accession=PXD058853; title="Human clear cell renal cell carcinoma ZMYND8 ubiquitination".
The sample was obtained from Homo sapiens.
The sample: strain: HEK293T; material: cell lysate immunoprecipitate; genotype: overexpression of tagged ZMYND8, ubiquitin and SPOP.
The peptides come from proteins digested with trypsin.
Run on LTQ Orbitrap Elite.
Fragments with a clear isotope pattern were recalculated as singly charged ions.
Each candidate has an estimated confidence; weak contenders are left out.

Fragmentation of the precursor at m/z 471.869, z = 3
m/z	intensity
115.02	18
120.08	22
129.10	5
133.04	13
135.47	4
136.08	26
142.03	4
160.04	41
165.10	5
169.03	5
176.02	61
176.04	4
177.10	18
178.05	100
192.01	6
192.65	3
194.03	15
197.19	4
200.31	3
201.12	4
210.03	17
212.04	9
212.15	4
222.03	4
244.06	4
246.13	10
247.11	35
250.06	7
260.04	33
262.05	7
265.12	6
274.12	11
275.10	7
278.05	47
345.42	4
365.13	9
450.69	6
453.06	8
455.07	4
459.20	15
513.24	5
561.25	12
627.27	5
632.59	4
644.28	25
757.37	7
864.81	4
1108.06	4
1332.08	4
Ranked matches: {"EYGFC(+57.02)IMDNHK": "near certain"}
Calculated mass: 1412.5853 Da; Explained intensity: 23%; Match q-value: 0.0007; From protein: DNA topoisomerase 1 (TOP1, P11387); Residues: 337-347; Observed mass: 1412.585 Da; Residues whose order the peaks leave open: E1-Y2, G3-F4, D8-K11
Annotation:
120.08  Imm-F
129.10  y1-18
133.04  Imm-C(cam)
136.08  Imm-Y
265.12  a2
275.10  b2-18
450.69  y7-17^2
459.20  y7^2
513.24  y4
561.25  y9^2
627.27  y5-17
644.28  y5
757.37  y6